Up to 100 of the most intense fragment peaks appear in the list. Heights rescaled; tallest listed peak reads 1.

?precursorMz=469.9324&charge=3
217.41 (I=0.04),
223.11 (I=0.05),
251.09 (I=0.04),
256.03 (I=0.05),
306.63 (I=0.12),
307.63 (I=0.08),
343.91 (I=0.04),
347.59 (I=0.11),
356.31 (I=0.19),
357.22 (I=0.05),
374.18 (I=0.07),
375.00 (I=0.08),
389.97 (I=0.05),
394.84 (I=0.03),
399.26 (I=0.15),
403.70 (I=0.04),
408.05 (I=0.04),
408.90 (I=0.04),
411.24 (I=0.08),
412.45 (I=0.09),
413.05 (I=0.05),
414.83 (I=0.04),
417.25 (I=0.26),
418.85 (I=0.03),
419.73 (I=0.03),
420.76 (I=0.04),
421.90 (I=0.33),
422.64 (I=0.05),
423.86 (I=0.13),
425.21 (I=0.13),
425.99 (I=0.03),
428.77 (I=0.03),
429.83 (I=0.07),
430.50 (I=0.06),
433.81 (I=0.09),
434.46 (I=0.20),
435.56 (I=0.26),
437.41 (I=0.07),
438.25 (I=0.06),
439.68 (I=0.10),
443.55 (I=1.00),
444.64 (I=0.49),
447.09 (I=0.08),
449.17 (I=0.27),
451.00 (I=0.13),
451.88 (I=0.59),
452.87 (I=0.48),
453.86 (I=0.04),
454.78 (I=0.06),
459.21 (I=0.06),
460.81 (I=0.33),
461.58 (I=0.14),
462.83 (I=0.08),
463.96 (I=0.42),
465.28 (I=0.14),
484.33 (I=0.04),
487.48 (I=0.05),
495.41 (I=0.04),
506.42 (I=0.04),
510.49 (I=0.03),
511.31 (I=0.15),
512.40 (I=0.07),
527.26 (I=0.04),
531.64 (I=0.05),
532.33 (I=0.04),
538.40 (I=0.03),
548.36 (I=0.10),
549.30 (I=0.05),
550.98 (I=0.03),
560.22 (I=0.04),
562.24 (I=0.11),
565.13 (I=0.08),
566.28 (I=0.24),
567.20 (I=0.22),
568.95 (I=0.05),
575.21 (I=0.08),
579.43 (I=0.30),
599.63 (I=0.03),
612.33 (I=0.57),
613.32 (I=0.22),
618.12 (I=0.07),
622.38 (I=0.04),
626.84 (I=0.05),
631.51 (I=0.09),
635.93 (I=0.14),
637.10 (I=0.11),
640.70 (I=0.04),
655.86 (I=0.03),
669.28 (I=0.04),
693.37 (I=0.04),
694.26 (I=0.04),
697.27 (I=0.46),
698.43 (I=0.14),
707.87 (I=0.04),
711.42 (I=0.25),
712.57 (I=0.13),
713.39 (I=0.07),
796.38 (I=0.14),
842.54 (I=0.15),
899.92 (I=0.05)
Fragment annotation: 374.18 = y3; 511.31 = y4; 612.33 = y5; 306.63 = y5 2+; 711.42 = y6; 356.31 = y6 2+; 842.54 = y7; 421.90 = y7 2+; 579.43 = y10 2+; 635.93 = y11 2+; 251.09 = b2; 566.28 = b5; 697.27 = b6; 796.38 = b7; 449.17 = b8 2+; 631.51 = b11 2+; 548.36 = b5-H2O; 223.11 = a2; 425.21 = a4; 463.96 = prec-H2O 3+; 512.40 = y4 13C; 549.30 = b5-H2O 13C; 613.32 = y5 13C; 698.43 = b6 13C; 712.57 = y6 13C
Plausible peptides:
  HLTTLMVTHNLK: very strong, 99%
Mods: none
Chemical formula: C62H106N18O17S
Precursor mass error: +3.5 ppm
Matched intensity: 38%
Bond coverage: 8 of 11
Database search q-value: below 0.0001
Stretches of unproven order: T3-L5, N10-L11

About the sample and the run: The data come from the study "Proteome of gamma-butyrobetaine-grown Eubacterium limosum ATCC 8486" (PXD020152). Sample from Eubacterium limosum. Conditions of this sample: strain: ATCC 8486; genome: CP019962.1; material: cells; treatment: gamma-butyrobetaine as growth substrate; dose: 50 mM; medium: defined anaerobic low salt medium. The proteins had been digested by trypsin. For these measurements the instrument was Orbitrap Fusion. Fragment m/z values are accurate only to about 0.5.